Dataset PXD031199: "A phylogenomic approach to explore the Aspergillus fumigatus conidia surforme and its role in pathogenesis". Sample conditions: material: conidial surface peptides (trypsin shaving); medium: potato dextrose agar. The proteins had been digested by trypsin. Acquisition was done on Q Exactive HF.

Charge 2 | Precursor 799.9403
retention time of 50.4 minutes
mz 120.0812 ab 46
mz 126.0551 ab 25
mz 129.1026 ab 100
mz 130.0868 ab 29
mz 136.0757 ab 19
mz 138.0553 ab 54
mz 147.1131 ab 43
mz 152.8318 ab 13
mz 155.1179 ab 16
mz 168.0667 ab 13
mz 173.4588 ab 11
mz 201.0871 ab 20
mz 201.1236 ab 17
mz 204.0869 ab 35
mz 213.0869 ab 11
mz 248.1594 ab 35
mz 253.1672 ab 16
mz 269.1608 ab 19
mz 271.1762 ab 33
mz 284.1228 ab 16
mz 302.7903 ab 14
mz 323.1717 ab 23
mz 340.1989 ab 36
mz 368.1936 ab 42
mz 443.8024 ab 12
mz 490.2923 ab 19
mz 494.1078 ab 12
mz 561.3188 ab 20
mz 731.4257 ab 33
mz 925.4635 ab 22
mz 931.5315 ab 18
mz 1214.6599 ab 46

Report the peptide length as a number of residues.
16 residues in total.

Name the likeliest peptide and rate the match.
KAANPADSLGLAELTK
Posterior probability: 99%

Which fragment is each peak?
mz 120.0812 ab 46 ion unknown
mz 126.0551 ab 25 ion unknown
mz 129.1026 ab 100 ion y1-H2O+
mz 130.0868 ab 29 ion y1-NH3+
mz 136.0757 ab 19 ion unknown
mz 138.0553 ab 54 ion unknown
mz 147.1131 ab 43 ion y1+
mz 152.8318 ab 13 ion unknown
mz 155.1179 ab 16 ion unknown
mz 168.0667 ab 13 ion unknown
mz 173.4588 ab 11 ion unknown
mz 201.0871 ab 20 ion internal AE
mz 201.1236 ab 17 ion internal SL
mz 204.0869 ab 35 ion unknown
mz 213.0869 ab 11 ion unknown
mz 248.1594 ab 35 ion y2+
mz 253.1672 ab 16 ion b3-H2O+
mz 269.1608 ab 19 ion unknown
mz 271.1762 ab 33 ion b3+
mz 284.1228 ab 16 ion internal PAD
mz 302.7903 ab 14 ion unknown
mz 323.1717 ab 23 ion unknown
mz 340.1989 ab 36 ion unknown
mz 368.1936 ab 42 ion b4-NH3+
mz 443.8024 ab 12 ion unknown
mz 490.2923 ab 19 ion y4+
mz 494.1078 ab 12 ion unknown
mz 561.3188 ab 20 ion y5+
mz 731.4257 ab 33 ion y7+
mz 925.4635 ab 22 ion b10+
mz 931.5315 ab 18 ion y9+
mz 1214.6599 ab 46 ion y12+

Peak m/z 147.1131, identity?
mz=147.1131; ion=y1+; description=the last residue (K), charge 1+

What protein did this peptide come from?
Uncharacterized protein (ALT_7902, A0AAN4TDK9, Aspergillus lentulus), residues 262 to 277 (shared; other genes: 2).